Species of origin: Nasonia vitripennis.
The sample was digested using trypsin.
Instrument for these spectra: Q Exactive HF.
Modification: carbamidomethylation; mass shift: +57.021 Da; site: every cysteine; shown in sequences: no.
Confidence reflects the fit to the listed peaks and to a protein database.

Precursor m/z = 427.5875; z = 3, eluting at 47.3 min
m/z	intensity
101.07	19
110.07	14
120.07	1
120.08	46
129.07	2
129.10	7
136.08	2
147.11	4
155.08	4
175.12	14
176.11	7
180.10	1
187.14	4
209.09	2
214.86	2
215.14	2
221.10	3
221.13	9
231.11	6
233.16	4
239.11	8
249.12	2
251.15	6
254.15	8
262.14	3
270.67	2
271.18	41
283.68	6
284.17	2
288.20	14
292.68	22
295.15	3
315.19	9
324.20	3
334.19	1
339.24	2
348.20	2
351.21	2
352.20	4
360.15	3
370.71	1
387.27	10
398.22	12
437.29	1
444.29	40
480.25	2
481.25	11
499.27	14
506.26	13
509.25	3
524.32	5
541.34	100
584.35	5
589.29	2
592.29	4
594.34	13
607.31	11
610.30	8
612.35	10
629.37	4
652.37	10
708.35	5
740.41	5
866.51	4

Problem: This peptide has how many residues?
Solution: Residues: 11.

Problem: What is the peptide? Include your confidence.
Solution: FLHTLQPGVIR (near certain, 99%)

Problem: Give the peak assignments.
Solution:
immonium Q 101.07
immonium H 110.07
immonium F 120.08
int. PG 155.08
y(1) 175.12
int. TL-CO 187.14
int. TL 215.14
int. HT-H2O 221.10
a(2) 233.16
int. HT 239.11
int. LH 251.15
int. PGV 254.15
y(5)^2 271.18
y(2) 288.20
int. LHT-H2O 334.19
int. LHT 352.20
b(6)^2 370.71
y(3) 387.27
b(3) 398.22
y(4) 444.29
int. HTLQ 480.25
b(4)-H2O 481.25
b(4) 499.27
y(5)-NH3 524.32
y(5) 541.34
a(5) 584.35
b(5)-H2O 594.34
b(5) 612.35
y(6)-NH3 652.37
b(6) 740.41
y(8)-NH3 866.51

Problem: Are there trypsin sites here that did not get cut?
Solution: It has none.

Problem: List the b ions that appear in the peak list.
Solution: b3, b4, b5 and b6.

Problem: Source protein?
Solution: Serine protease K12H4.7 (A0A7M7QNF4), residues 400 to 410.